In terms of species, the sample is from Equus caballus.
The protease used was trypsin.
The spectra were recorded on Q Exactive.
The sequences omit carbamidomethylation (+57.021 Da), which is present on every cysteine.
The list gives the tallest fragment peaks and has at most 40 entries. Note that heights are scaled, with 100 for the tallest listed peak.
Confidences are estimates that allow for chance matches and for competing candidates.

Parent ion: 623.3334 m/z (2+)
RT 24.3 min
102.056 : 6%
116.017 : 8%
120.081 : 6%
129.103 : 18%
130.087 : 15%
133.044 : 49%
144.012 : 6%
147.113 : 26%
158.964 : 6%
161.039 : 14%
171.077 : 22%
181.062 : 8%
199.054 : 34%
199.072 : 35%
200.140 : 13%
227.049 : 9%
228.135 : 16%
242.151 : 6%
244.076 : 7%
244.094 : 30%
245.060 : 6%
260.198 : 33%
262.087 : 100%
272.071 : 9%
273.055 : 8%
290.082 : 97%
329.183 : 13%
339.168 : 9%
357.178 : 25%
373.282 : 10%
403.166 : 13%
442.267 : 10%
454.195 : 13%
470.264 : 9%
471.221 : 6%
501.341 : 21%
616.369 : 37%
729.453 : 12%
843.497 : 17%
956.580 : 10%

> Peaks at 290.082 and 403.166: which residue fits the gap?
They sit 113.084 apart, and that matches leucine or isoleucine (L/I) (residue mass 113.084).

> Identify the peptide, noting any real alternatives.
CEININ[Deamidated]GAILK - confident

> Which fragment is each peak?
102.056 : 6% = imm. E
116.017 : 8% = unassigned
120.081 : 6% = unassigned
129.103 : 18% = y1-H2O
130.087 : 15% = y1-NH3
133.044 : 49% = a1
144.012 : 6% = unassigned
147.113 : 26% = y1
158.964 : 6% = unassigned
161.039 : 14% = unassigned
171.077 : 22% = unassigned
181.062 : 8% = unassigned
199.054 : 34% = unassigned
199.072 : 35% = unassigned
200.140 : 13% = int. IN-CO
227.049 : 9% = unassigned
228.135 : 16% = int. IN
242.151 : 6% = int. GAI
244.076 : 7% = unassigned
244.094 : 30% = int. N[Deamidated]GA
245.060 : 6% = unassigned
260.198 : 33% = y2
262.087 : 100% = a2
272.071 : 9% = b2-H2O
273.055 : 8% = unassigned
290.082 : 97% = b2
329.183 : 13% = unassigned
339.168 : 9% = int. EIN-H2O
357.178 : 25% = int. EIN
373.282 : 10% = y3
403.166 : 13% = b3
442.267 : 10% = unassigned
454.195 : 13% = unassigned
470.264 : 9% = int. EINI
471.221 : 6% = unassigned
501.341 : 21% = y5
616.369 : 37% = y6
729.453 : 12% = y7
843.497 : 17% = y8
956.580 : 10% = y9